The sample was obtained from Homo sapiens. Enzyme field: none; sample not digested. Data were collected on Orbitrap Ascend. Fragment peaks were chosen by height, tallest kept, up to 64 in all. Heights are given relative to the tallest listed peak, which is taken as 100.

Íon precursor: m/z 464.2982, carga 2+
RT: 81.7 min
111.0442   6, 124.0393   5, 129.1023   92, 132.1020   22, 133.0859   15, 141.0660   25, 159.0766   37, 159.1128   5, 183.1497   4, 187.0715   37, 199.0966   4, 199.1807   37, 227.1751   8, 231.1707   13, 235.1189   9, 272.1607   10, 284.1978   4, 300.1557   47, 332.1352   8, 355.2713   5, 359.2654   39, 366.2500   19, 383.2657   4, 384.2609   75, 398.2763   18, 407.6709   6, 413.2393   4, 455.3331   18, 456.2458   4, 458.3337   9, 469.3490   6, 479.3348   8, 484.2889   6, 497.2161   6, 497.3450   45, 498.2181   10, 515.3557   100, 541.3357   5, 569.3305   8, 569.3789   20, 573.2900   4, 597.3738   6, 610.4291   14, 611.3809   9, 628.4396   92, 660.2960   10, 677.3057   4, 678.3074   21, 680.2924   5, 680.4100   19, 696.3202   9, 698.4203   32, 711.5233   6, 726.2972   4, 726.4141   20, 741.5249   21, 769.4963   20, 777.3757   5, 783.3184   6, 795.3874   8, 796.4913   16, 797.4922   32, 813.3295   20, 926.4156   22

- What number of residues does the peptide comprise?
  Its length is 9 residues.

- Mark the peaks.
  132.1020 y1 +L | 231.1707 y2 +V | 359.2654 y3 +K | 458.3337 y4 +V | 515.3557 y5 +G | 628.4396 y6 +I | 741.5249 y7 +I | 187.0715 b2 +GE | 300.1557 b3 +I | 413.2393 b4 +I | 569.3305 b6 +GV | 796.4913 b8 +KV | 159.0766 a2 | 272.1607 a3 | 541.3357 a6 | 284.1978 IIG internal | 383.2657 IIGV internal | 384.2609 GVKV internal | 398.2763 IGVK internal

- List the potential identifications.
  GEIIGVKVL
How sure: 0.99

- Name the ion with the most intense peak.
  The peak at m/z 515.3557 comes from y5, that is, the last 5 residues (GVKVL), charge 1+.

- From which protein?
  Inorganic pyrophosphatase (PPA1, Q15181), residues 133 to 141.

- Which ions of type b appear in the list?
  b2, b3, b4, b6 and b8.

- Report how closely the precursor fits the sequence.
  Calculation gives m/z 464.2973, hence an error of +1.9 ppm.